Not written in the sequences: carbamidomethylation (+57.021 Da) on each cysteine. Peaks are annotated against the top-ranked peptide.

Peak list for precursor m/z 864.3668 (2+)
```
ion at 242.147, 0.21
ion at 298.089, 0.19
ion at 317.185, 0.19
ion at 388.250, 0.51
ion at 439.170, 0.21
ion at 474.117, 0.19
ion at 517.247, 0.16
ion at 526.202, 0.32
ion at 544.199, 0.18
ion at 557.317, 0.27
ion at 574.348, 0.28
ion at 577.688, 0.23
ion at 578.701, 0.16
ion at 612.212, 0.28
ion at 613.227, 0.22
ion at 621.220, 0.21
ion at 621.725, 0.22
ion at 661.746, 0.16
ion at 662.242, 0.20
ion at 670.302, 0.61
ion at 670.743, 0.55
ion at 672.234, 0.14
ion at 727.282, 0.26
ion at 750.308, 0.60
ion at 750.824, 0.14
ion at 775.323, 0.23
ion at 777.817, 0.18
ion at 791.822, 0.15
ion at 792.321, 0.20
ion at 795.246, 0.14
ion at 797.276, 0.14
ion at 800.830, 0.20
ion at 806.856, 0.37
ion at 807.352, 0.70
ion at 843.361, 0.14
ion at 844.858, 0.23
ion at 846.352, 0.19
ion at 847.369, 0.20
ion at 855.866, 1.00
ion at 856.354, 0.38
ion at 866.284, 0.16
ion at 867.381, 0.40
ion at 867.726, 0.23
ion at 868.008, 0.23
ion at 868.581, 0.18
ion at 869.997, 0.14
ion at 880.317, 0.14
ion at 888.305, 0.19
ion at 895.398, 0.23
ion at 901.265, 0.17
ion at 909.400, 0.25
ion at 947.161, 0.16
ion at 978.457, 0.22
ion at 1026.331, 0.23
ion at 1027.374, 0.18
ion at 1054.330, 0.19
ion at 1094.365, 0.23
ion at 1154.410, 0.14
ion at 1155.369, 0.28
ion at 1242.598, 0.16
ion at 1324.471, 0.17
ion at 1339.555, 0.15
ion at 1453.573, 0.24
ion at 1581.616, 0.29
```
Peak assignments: 388.250: y3 +IQK; 574.348: y5 +SV; 978.457: y8 +CDE; 670.302: y11(2+) +HSH; 806.856: y13(2+) +LC; 526.202: b4; 613.227: b5 +S; 750.308: b6 +H; 1154.410: b9 +CDE; 577.688: b9(2+); 621.220: b10(2+) +S; 670.743: b11(2+) +V; 1453.573: b12 +I; 727.282: b12(2+); 1581.616: b13 +Q; 557.317: y5-17; 612.212: b10-18(2+); 661.746: b11-18(2+); 855.866: precursor-17(2+); 621.725: b10(2+) isotope; 662.242: b11-18(2+) isotope; 807.352: y13(2+) isotope
Leading candidate: DLCHSHCDESVIQK, near certain, 99%
Modified residues: only the fixed ones
Backbone bonds with an ion: 10 of 13
Measured neutral mass: 1726.719 Da

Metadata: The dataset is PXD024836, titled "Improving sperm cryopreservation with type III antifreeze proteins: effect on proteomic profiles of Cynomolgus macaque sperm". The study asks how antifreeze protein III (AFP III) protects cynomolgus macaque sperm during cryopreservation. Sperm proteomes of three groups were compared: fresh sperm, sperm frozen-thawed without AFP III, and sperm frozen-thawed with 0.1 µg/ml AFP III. Experimental condition: organism: Macaca fascicularis; material: sperm. Digestion: trypsin. Mass spectrometer used: timsTOF Pro.